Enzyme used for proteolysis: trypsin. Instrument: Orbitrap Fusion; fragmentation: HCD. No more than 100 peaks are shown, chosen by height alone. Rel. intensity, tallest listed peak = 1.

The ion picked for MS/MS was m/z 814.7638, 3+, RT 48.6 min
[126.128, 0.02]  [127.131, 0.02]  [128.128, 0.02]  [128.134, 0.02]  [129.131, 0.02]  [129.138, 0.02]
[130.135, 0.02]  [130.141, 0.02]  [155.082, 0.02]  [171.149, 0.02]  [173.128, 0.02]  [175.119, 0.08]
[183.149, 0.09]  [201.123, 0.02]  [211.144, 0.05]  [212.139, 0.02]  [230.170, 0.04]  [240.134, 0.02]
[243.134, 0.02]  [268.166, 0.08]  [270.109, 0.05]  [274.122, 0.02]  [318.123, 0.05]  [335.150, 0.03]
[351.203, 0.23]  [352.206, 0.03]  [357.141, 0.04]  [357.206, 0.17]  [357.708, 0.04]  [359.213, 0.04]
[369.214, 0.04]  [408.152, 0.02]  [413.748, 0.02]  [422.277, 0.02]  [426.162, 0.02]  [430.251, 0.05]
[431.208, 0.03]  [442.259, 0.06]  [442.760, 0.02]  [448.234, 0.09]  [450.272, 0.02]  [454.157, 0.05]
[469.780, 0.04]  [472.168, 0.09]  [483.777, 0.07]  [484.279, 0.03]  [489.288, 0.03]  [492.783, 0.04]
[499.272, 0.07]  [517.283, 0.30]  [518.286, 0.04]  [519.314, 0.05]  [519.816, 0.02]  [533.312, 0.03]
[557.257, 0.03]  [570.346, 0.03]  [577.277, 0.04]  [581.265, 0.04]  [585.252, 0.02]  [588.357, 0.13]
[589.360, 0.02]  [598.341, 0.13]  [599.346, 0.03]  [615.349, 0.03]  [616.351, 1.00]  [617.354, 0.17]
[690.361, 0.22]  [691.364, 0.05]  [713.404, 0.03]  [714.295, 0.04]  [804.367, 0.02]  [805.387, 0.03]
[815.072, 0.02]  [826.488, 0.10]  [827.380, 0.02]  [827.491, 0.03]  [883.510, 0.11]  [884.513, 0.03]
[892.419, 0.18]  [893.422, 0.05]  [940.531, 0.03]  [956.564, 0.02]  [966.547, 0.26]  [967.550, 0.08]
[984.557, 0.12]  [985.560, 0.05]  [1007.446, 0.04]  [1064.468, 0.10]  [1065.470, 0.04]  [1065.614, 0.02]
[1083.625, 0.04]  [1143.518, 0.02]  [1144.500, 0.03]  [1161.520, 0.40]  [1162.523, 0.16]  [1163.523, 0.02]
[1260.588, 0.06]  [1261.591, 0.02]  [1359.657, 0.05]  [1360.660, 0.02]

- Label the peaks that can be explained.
  175.119 y1, 335.150 y2, 448.234 y3, 577.277 y4, 690.361 y5, 805.387 y6, 892.419 y7, 1007.446 y8, 1064.468 y9, 1161.520 y10, 581.265 y10++, 1260.588 y11, 1359.657 y12, 359.213 b1, 430.251 b2, 517.283 b3, 616.351 b4, 713.404 b5, 826.488 b6, 883.510 b7, 984.557 b8, 1083.625 b9, 318.123 y2-NH3, 431.208 y3-NH3, 1143.518 y10-H2O, 1144.500 y10-NH3, 499.272 b3-H2O, 598.341 b4-H2O, 966.547 b8-H2O, 1065.614 b9-H2O, 489.288 a3, 588.357 a4, 956.564 a8, 155.082 internal PG, 173.128 internal TV-CO, 183.149 internal PL-CO, 201.123 internal TV, 211.144 internal PL, 243.134 internal LE, 268.166 internal PLG, 270.109 internal PGD, 274.122 internal LC(+57.02), 357.141 internal PGDS, 369.214 internal PLGT, 472.168 internal PGDSD, 585.252 internal PGDSDL, 230.170 tag ion, 126.128 reporter, 127.131 reporter, 128.128 reporter, 128.134 reporter, 129.131 reporter, 129.138 reporter, 130.135 reporter, 130.141 reporter, 518.286 b3 isotope, 589.360 a4 isotope, 599.346 b4-H2O isotope, 617.354 b4 isotope, 691.364 y5 isotope, 827.491 b6 isotope, 884.513 b7 isotope, 893.422 y7 isotope, 967.550 b8-H2O isotope, 985.560 b8 isotope, 1065.470 y9 isotope, 1162.523 y10 isotope, 1163.523 y10 2nd isotope, 1261.591 y11 isotope, 1360.660 y12 isotope

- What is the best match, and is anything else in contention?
  (+229.16)-EASVPLGTVVVPGDSDLELC(+57.02)R
Certainty: 99%

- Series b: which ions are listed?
  b1, b2, b3, b4, b5, b6, b7, b8 and b9.